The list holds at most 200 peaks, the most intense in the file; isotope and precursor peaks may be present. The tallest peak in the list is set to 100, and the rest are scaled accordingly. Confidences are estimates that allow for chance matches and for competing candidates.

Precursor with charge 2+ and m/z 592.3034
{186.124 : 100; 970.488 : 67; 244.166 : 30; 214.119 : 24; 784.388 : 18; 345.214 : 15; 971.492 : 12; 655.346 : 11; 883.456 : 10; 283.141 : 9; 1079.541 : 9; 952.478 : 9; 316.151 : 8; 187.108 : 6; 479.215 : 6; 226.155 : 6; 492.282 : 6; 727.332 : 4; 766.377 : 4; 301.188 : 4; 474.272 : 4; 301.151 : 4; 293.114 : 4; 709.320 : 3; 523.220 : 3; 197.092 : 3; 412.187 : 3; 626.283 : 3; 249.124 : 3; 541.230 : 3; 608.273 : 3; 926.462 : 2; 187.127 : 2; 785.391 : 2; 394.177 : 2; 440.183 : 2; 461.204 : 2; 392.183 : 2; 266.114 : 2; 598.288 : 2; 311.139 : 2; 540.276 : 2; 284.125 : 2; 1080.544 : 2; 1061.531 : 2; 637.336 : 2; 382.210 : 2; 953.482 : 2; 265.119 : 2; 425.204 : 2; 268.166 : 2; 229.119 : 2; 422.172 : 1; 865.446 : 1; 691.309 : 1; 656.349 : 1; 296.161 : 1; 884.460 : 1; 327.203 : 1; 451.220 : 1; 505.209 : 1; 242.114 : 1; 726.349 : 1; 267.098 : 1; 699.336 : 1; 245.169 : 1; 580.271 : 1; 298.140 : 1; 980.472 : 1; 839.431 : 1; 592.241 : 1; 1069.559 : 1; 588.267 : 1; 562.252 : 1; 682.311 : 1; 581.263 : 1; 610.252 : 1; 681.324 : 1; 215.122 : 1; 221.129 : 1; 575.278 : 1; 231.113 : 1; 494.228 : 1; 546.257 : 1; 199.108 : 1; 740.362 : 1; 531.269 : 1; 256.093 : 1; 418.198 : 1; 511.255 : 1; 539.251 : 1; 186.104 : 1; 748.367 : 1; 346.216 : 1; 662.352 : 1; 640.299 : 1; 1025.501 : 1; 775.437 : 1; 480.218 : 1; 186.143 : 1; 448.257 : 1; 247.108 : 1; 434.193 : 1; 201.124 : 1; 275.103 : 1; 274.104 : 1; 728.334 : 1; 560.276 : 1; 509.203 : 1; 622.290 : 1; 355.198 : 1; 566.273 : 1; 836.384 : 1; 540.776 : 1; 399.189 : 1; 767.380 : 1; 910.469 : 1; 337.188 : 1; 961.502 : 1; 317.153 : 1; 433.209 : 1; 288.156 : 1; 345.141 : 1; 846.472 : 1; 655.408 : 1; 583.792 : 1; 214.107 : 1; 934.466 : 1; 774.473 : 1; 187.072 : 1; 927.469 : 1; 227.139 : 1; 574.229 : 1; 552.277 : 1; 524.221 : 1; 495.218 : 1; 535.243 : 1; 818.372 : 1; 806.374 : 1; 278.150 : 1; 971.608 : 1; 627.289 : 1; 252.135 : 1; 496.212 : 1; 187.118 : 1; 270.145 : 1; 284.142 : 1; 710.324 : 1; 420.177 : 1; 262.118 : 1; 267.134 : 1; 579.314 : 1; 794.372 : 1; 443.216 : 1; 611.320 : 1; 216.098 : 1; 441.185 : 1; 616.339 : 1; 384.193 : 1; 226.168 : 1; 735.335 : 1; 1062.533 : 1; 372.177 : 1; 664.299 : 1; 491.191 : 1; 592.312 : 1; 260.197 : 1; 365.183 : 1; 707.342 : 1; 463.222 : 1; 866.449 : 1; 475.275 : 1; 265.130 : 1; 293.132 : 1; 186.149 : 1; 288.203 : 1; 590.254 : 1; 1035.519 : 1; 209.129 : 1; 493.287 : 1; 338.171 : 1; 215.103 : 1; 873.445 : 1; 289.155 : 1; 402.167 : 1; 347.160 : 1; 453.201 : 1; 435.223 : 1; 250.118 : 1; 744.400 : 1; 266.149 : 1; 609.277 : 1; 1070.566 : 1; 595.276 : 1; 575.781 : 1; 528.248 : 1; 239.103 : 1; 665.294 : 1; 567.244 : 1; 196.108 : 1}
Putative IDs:
* NVSVEYFTPK - near certain, 99%
Mods: none; Calculated monoisotopic mass: 1182.5921 Da; Precursor mass error: +0.1 ppm; Intensity explained: 78%; Bond coverage: 8 of 9; Source protein: Penicillin-binding protein 1 (ponA, Q8KFZ4); Protein positions: 697-706; Protein's organism: Chlorobaculum tepidum; Neutral mass: 1182.592 Da
Interpreted peaks:
186.124 → a(2)
187.108 → VS internal
196.108 → b(2)-H2O
197.092 → b(2)-NH3
199.108 → TP internal
201.124 → VE-CO internal
214.119 → b(2)
215.122 → b(2) isotope
221.129 → FT-CO internal
226.155 → y(2)-H2O
227.139 → y(2)-NH3
229.119 → VE internal
231.113 → FT-H2O internal
244.166 → y(2)
245.169 → y(2) isotope
249.124 → FT internal
265.119 → EY-CO internal
275.103 → EY-H2O internal
283.141 → b(3)-H2O
284.125 → b(3)-NH3
284.142 → b(3)-H2O isotope
293.114 → EY internal
298.140 → SVE-H2O internal
301.151 → b(3)
311.139 → YF internal
316.151 → SVE internal
317.153 → SVE internal isotope
327.203 → y(3)-H2O
345.214 → y(3)
346.216 → y(3) isotope
382.210 → b(4)-H2O
392.183 → VEY internal
394.177 → YFT-H2O internal
412.187 → YFT internal
422.172 → EYF-H2O internal
440.183 → EYF internal
441.185 → EYF internal isotope
474.272 → y(4)-H2O
475.275 → y(4)-H2O isotope
479.215 → SVEY internal
480.218 → SVEY internal isotope
492.282 → y(4)
493.287 → y(4) isotope
511.255 → b(5)-H2O
539.251 → VEYF internal
541.230 → EYFT internal
583.792 → precursor-NH3(2+)
637.336 → y(5)-H2O
655.346 → y(5)
656.349 → y(5) isotope
766.377 → y(6)-H2O
767.380 → y(6)-H2O isotope
784.388 → y(6)
785.391 → y(6) isotope
865.446 → y(7)-H2O
866.449 → y(7)-H2O isotope
883.456 → y(7)
884.460 → y(7) isotope
952.478 → y(8)-H2O
953.482 → y(8)-H2O isotope
970.488 → y(8)
971.492 → y(8) isotope
1069.559 → y(9)
1070.566 → y(9) isotope

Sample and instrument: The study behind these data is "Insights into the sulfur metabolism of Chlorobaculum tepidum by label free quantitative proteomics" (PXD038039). The sample was prepared from Chlorobaculum tepidum TLS. Sample conditions: material: extracellular sulfur globules; time: 40 hours post incubation. Cleaved with trypsin. The peptide ions were fragmented by HCD.